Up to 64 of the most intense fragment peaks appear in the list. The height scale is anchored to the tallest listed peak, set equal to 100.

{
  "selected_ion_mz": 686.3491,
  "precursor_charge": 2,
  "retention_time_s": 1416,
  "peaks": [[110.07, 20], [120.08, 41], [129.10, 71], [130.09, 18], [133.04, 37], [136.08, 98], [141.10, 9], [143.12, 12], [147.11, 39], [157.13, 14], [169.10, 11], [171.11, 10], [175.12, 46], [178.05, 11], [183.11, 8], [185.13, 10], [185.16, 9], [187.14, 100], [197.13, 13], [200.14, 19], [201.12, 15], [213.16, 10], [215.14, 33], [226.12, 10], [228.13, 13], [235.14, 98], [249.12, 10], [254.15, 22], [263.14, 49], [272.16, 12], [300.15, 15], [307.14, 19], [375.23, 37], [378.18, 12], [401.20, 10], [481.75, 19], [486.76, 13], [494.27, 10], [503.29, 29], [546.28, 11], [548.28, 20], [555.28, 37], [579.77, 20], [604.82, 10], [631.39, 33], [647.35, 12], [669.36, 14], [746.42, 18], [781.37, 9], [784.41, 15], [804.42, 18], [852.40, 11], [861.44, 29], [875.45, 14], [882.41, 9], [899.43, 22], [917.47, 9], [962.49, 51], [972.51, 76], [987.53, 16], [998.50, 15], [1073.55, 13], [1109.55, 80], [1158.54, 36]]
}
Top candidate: YVFTDDKGASIR 0.99
Mods: none
Precursor mass error: +0.4 ppm
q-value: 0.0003
Order not fixed by the main ion series: G8-A9, S10-I11
Assigned peaks: Imm-F at 120.08, Imm-Y at 136.08, y1 at 175.12, internal SI-H2O at 183.11, internal SI at 201.12, a2 at 235.14, internal FT at 249.12, internal ASI-H2O at 254.15, b2 at 263.14, internal ASI at 272.16, y3 at 375.23, y9^2+ at 481.75, y5 at 503.29, y10-H2O^2+ at 546.28, y10^2+ at 555.28, y11^2+ at 604.82, y6 at 631.39, y7 at 746.42, y8 at 861.44, y9 at 962.49, y10 at 1109.55
Probable co-eluting peptide: TIC[Carbamidomethyl]VDHVGIAC[Carbamidomethyl]K (2+, m/z 686.84): y1 at 147.11, b2 at 215.14, y2 at 307.14, y3 at 378.18, y5 at 548.28, y6 at 647.35, y7 at 784.41, b8 at 882.41, y8 at 899.43, y9 at 998.50, y10 at 1158.54

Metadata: Enzyme: trypsin. Fragmentation was carried out by HCD, with Orbitrap Exploris 480 as the instrument.